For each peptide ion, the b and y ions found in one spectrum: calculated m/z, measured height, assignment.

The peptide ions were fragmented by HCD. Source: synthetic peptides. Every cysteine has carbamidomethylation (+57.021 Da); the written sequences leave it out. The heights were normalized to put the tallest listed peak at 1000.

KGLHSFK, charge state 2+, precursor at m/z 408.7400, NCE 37
BEGIN PEAKS
(147.113,1000) y1
(186.124,50) b2
(218.637,67) b4²⁺
(259.640,33) y4²⁺
(294.181,250) y2
(299.208,50) b3
(344.692,17) y6²⁺
(381.213,433) y3
(436.267,167) b4
(518.272,283) y4
(523.299,83) b5
(631.356,67) y5
(670.367,117) b6
(688.378,500) y6
END PEAKS

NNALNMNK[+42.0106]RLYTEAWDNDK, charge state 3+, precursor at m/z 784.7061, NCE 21
BEGIN PEAKS
(147.113,40) y1
(229.093,290) b2
(300.130,330) b3
(413.214,130) b4
(491.210,40) y4
(549.777,30) b9²⁺
(606.319,100) b10²⁺
(705.836,60) y11²⁺
(847.910,210) y13²⁺
(913.431,240) y14²⁺
(970.452,1000) y15²⁺
(978.416,160) y8
(1026.994,850) y16²⁺
(1062.513,750) y17²⁺
(1141.480,40) y9
END PEAKS

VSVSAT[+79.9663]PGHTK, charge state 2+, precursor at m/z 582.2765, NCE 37
BEGIN PEAKS
(147.113,170) y1
(187.108,530) b2
(248.160,70) y2
(385.219,200) y3
(439.692,40) y8²⁺
(442.241,70) y4
(444.245,40) b5
(539.294,1000) y5
(720.308,40) y6
(791.345,80) y7
(878.377,320) y8
(977.445,70) y9
(1064.477,60) y10
END PEAKS

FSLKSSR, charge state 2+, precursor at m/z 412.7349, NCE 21
BEGIN PEAKS
(175.119,30) y1
(235.108,330) b2
(239.143,50) y4²⁺
(262.151,40) y2
(295.685,550) y5²⁺
(339.201,1000) y6²⁺
(348.192,30) b3
(349.183,490) y3
(476.287,20) b4
(477.278,610) y4
(563.319,10) b5
(590.362,600) y5
(650.351,10) b6
(677.394,230) y6
END PEAKS

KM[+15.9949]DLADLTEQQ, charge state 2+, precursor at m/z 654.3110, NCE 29
BEGIN PEAKS
(147.076,1000) y1
(275.135,511) y2
(276.138,106) b2
(345.660,32) b6²⁺
(391.165,32) b3
(402.202,85) b7²⁺
(404.178,85) y3
(452.726,192) b8²⁺
(504.249,192) b4
(505.225,138) y4
(517.247,96) b9²⁺
(575.286,351) b5
(581.276,85) b10²⁺
(618.309,53) y5
(690.313,500) b6
(733.336,43) y6
(803.397,724) b7
(904.444,617) b8
(1033.487,596) b9
(1161.546,319) b10
END PEAKS

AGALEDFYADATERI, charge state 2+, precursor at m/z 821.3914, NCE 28
BEGIN PEAKS
(129.066,70) b2
(200.103,610) b3
(288.203,110) y2
(313.187,260) b4
(417.246,90) y3
(442.230,180) b5
(518.293,200) y4
(557.257,180) b6
(589.330,370) y5
(704.357,490) y6
(721.844,50) y12²⁺
(755.844,30) b14²⁺
(757.362,30) y13²⁺
(775.394,830) y7
(867.388,90) b8
(938.458,1000) y8
(1053.452,30) b10
(1085.526,600) y9
(1124.490,10) b11
(1200.553,910) y10
(1329.596,750) y11
(1442.680,80) y12
END PEAKS

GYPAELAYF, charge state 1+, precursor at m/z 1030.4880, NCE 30
BEGIN PEAKS
(221.092,160) b2
(318.145,470) b3
(329.150,610) y2
(389.182,430) b4
(518.225,910) b5
(631.309,710) b6
(702.346,1000) b7
(810.403,330) y7
(865.409,180) b8
END PEAKS

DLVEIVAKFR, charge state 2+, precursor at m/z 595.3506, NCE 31
BEGIN PEAKS
(175.119,60) y1
(229.118,1000) b2
(310.698,20) y5²⁺
(322.187,90) y2
(328.187,340) b3
(367.240,100) y6²⁺
(431.761,200) y7²⁺
(450.282,120) y3
(457.229,360) b4
(481.295,560) y8²⁺
(521.319,360) y4
(537.837,90) y9²⁺
(570.313,110) b5
(620.388,600) y5
(669.382,30) b6
(733.472,440) y6
(862.515,720) y7
(961.583,230) y8
END PEAKS

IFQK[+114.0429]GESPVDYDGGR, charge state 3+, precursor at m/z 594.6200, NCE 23
BEGIN PEAKS
(261.160,340) b2
(284.130,30) y5²⁺
(289.162,110) y3
(389.218,160) b3
(404.189,220) y4
(439.704,1000) y8²⁺
(452.730,80) b7²⁺
(483.220,300) y9²⁺
(501.256,110) b8²⁺
(550.790,120) b9²⁺
(567.252,340) y5
(576.252,70) y11²⁺
(608.304,80) b10²⁺
(631.356,110) b4
(682.279,930) y6
(697.321,410) y12²⁺
(761.350,810) y13²⁺
(781.348,240) y7
(817.420,160) b6
(834.884,490) y14²⁺
(878.400,400) y8
(904.452,350) b7
(965.432,130) y9
(1151.496,60) y11
END PEAKS